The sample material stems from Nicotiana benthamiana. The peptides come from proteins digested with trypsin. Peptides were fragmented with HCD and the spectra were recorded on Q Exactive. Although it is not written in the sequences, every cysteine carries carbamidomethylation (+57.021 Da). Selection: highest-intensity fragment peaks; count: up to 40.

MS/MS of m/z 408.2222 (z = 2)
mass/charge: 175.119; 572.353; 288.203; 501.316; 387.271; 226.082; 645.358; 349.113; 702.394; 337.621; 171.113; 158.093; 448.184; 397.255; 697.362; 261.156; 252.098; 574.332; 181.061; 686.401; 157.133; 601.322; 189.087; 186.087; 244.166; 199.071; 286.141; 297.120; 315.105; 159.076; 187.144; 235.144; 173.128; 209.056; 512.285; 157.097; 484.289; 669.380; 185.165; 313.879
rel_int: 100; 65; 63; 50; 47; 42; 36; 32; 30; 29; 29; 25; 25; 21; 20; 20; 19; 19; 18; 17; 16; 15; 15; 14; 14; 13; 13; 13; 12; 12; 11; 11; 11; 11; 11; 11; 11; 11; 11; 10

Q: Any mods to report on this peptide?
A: Negative.

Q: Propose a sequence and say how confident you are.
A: ENANVLR, 99%

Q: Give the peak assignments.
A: y1 (175.119); y2 (288.203); y3 (387.271); y4 (501.316); y5 (572.353); y6 (686.401); y1-NH3 (158.093); y4-NH3 (484.289); b2-H2O (226.082); b3-H2O (297.120); internal NA (186.087)

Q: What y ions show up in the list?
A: y1, y2, y3, y4, y5 and y6.

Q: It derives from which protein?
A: Aldo-keto reductase (LOC104220783, A0A1U7VYH2, Nicotiana sylvestris), residues 157 to 163; the same sequence is also encoded elsewhere (other genes: 1).

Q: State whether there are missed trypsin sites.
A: Zero missed sites.

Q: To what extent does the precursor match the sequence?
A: Theoretical m/z 408.2221; mass error +0.2 ppm.